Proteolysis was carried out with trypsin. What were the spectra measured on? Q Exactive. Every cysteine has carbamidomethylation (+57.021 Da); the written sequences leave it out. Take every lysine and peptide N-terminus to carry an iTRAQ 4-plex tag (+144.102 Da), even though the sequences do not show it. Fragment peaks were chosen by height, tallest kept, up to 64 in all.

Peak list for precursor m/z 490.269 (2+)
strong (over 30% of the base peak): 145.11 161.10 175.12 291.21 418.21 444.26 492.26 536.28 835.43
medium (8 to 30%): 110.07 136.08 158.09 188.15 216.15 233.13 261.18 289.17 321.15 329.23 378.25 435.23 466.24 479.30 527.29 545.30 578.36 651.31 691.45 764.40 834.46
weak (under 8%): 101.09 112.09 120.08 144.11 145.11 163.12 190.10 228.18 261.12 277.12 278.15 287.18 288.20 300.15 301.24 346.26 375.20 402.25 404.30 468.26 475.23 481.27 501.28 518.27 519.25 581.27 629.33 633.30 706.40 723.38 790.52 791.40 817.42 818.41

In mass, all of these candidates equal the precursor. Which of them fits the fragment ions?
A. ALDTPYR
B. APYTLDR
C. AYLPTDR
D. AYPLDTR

Chosen: A (ALDTPYR). Ion types: b and y; matched: 9 for A, 3 for B, 3 for C and 3 for D.

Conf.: high, 99%
Marked peaks: y4 (536.28), y1 (175.12), b3 (444.26), y3-NH3 (418.21), cleaved tag (145.11), y6 (764.40), b4 (545.30), b1 (216.15), y3 (435.23), y5 (651.31), y1-NH3 (158.09), b4-H2O (527.29), a1 (188.15), Imm-Y (136.08), internal PY-CO (233.13), y2-NH3 (321.15), b2 (329.23), y4-NH3 (519.25), internal PY (261.12), Imm-R-NH3 (112.09), p-H2O 2+ (481.27), y4-H2O (518.27), a2 (301.24), y5-H2O (633.30)